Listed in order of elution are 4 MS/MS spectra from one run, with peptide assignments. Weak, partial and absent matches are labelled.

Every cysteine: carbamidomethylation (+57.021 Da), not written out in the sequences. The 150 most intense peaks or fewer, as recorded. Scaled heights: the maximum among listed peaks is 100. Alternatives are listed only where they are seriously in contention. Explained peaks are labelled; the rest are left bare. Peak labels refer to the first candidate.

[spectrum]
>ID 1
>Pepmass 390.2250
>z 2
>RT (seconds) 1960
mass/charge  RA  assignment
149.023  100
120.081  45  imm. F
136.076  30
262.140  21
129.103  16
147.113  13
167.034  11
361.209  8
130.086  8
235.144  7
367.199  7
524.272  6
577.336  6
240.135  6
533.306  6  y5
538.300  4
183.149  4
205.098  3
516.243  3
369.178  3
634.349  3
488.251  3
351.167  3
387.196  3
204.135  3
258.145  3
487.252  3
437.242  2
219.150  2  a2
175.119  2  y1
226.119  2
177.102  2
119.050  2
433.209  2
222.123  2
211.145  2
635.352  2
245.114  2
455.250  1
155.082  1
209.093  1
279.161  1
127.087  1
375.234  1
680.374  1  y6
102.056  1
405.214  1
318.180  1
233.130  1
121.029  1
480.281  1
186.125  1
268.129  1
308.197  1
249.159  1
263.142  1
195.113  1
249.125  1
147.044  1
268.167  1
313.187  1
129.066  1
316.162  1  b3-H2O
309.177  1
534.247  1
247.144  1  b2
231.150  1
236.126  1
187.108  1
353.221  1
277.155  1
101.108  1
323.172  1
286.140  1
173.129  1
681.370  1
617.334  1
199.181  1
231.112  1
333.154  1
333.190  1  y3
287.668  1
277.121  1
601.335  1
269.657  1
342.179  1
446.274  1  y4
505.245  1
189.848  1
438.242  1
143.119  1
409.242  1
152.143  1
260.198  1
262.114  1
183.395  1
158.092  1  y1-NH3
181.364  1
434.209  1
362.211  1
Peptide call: VFSLGTR (confidence 0.45)

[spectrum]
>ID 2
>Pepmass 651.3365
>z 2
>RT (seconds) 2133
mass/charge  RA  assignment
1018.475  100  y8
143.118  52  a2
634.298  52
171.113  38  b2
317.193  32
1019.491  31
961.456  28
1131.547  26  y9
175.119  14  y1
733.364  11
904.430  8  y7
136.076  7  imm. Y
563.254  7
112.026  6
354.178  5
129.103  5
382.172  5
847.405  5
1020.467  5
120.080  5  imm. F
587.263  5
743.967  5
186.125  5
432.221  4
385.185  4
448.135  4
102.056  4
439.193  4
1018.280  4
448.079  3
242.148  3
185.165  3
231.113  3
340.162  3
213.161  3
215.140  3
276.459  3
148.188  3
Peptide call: IGLNNFGYFTR (confidence 0.50)

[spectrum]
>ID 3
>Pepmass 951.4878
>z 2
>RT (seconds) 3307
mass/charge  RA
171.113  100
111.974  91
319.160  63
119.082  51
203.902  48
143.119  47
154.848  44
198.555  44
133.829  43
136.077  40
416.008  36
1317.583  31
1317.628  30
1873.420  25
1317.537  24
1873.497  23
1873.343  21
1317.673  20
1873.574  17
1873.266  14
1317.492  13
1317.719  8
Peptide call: unassigned

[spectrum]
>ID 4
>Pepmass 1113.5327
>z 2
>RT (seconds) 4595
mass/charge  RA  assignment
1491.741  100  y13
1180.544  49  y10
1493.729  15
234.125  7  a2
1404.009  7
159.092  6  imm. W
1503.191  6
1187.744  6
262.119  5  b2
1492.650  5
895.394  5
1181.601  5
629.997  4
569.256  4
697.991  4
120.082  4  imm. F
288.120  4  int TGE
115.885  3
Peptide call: NFTGEWPTLPEMFEITASR (confidence 0.35)

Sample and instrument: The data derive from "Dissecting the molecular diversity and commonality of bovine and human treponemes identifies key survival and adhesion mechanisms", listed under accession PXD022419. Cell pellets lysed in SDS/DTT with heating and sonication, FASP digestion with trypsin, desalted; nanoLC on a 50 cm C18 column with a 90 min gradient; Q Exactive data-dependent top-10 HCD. Sample details: organism: Treponema pedis; material: cell pellet. enzyme=trypsin. Acquired on Q Exactive.